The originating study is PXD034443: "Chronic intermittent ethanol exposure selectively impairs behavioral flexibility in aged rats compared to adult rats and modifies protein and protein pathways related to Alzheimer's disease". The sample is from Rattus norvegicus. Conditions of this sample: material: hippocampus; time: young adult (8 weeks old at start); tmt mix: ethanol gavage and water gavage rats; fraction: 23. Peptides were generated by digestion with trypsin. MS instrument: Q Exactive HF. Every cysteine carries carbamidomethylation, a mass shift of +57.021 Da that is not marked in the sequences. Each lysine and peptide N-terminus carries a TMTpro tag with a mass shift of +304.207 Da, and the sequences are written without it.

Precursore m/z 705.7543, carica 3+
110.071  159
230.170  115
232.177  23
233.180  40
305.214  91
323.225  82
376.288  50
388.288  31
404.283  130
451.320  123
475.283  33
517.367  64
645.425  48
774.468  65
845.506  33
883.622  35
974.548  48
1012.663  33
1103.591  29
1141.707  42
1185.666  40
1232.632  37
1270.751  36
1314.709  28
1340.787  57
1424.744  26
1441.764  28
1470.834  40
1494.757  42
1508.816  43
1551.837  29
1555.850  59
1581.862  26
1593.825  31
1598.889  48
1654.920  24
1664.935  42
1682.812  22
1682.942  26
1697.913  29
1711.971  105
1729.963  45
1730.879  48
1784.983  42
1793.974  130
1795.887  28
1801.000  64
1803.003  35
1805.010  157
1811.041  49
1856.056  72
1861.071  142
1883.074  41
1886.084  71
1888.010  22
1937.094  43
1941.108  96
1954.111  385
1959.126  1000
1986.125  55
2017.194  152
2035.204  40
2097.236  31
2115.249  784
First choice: VLQEAEEEKK
Confidence: 99%
Elemental formula: C75[13C]21H162N16[15N]6O29
Monoisotopic mass: 2114.2405 Da
Precursor mass error: +0.3 ppm
Cleavages seen: 9 of 9
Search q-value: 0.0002
From protein: Olfactomedin-like protein 1 (Olfml1, Q66H86)
Location: 123-132
Neutral mass: 2114.241 Da
Residues whose order the peaks leave open: none
Explained peaks:
110.071  159 ?
230.170  115 ?
232.177  23 ?
233.180  40 ?
305.214  91 tag ion
323.225  82 ?
376.288  50 a1
388.288  31 ?
404.283  130 b1
451.320  123 y1
475.283  33 ?
517.367  64 b2
645.425  48 b3
774.468  65 b4
845.506  33 b5
883.622  35 y2
974.548  48 b6
1012.663  33 y3
1103.591  29 b7
1141.707  42 y4
1185.666  40 ?
1232.632  37 b8
1270.751  36 y5
1314.709  28 ?
1340.787  57 ?
1424.744  26 ?
1441.764  28 ?
1470.834  40 y7
1494.757  42 ?
1508.816  43 ?
1551.837  29 ?
1555.850  59 ?
1581.862  26 y8-NH3
1593.825  31 ?
1598.889  48 y8
1654.920  24 ?
1664.935  42 b9
1682.812  22 ?
1682.942  26 ?
1697.913  29 ?
1711.971  105 y9
1729.963  45 ?
1730.879  48 ?
1784.983  42 ?
1793.974  130 ?
1795.887  28 ?
1801.000  64 ?
1803.003  35 ?
1805.010  157 ?
1811.041  49 ?
1856.056  72 ?
1861.071  142 ?
1883.074  41 ?
1886.084  71 ?
1888.010  22 ?
1937.094  43 ?
1941.108  96 ?
1954.111  385 ?
1959.126  1000 ?
1986.125  55 ?
2017.194  152 ?
2035.204  40 ?
2097.236  31 ?
2115.249  784 p